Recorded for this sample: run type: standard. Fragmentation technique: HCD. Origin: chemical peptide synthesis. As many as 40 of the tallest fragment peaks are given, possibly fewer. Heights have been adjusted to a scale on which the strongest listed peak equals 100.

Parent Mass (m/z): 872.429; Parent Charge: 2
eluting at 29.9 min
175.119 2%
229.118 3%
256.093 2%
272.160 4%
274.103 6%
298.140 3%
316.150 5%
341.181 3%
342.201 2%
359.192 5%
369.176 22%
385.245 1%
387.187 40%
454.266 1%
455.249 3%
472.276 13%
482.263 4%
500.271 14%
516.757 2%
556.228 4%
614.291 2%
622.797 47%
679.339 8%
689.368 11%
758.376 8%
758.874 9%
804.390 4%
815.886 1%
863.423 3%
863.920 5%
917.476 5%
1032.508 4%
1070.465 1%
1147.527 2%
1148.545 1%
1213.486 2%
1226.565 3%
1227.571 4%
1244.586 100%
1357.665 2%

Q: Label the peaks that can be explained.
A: y1 = 175.12 | y6 = 689.37 | y7 = 804.39 | y8 = 917.48 | y9 = 1032.51 | y9++ = 516.76 | y10 = 1147.53 | y11 = 1244.59 | y11++ = 622.80 | y12 = 1357.67 | y12++ = 679.34 | y14++ = 758.38 | y15++ = 815.89 | b2 = 229.12 | b3 = 316.15 | b4 = 387.19 | b5 = 500.27 | b3-H2O = 298.14 | b4-H2O = 369.18 | b5-H2O = 482.26 | a4 = 359.19 | a5 = 472.28 | precursor-H2O++ = 863.42 | precursor-NH3++ = 863.92 | internal-DSA-H2O = 256.09 | internal-SAI = 272.16 | internal-DSA = 274.10 | internal-PDDLD = 556.23 | y14++ 13C = 758.87

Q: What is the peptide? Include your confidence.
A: LDSAIPDDLDGNTNKR
Conf.: 0.99

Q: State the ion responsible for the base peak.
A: The peak at m/z 1244.586 is the ion y11, which here means the last 11 residues (PDDLDGNTNKR), charge 1+.